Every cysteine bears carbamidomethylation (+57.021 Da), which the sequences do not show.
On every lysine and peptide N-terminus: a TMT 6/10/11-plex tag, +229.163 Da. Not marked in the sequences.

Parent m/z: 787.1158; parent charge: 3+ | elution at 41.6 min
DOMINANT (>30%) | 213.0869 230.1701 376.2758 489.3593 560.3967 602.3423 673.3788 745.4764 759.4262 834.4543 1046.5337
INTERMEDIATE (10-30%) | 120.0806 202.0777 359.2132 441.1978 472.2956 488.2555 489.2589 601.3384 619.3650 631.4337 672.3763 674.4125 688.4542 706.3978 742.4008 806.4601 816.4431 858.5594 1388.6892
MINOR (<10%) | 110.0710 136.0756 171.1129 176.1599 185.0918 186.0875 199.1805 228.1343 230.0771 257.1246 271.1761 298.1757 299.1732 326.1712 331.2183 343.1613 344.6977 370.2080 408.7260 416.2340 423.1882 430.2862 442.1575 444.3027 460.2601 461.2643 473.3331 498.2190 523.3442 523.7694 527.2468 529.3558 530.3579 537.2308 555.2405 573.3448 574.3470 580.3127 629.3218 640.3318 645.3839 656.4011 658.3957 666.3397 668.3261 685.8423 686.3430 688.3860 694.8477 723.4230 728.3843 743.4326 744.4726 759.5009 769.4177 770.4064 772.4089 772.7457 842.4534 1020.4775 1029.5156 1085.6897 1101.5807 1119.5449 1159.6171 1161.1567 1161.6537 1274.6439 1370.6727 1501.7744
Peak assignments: 376.28 is y1, 489.36 is y2, 560.40 is y3, 631.43 is y4, 688.45 is y5, 745.48 is y6, 858.56 is y7, 1085.69 is y10, 359.21 is b1, 472.30 is b2, 619.37 is b3, 706.40 is b4, 834.45 is b5, 1046.53 is b7, 1159.62 is b8, 1274.64 is b9, 1388.69 is b11, 1501.77 is b12, 688.39 is b4-18, 816.44 is b5-18, 1029.52 is b7-17, 1370.67 is b11-18, 331.22 is a1, 444.30 is a2, 806.46 is a5, 171.11 is internal-GL, 185.09 is internal-PD-28, 186.09 is internal-GGA, 213.09 is internal-PD, 228.13 is internal-GGL, 230.08 is internal-DGG, 257.12 is internal-GGAA, 299.17 is internal-IGGA, 326.17 is internal-PDI, 343.16 is internal-IDGG, 441.20 is internal-PDID, 498.22 is internal-PDIDG, 555.24 is internal-PDIDGG, 120.08 is imm. F, 230.17 is tag ion
Likeliest peptide: EIFSQPDIDGGLIGGAALK, probability 0.99
Modified residues: only the fixed ones | Elemental formula: C101[13C]8H177N23[15N]2O32 | Share of listed intensity explained: 58% | Residues whose order the peaks leave open: P6-D7

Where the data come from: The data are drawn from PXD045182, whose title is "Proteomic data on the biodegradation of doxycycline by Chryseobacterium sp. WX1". The sample is from Chryseobacterium sp. P567. Sample conditions: strain: WX1; material: cells; time: 24 h; medium: doxycycline degradation medium. The digesting enzyme was trypsin. Instrument: Orbitrap Exploris 480, HCD.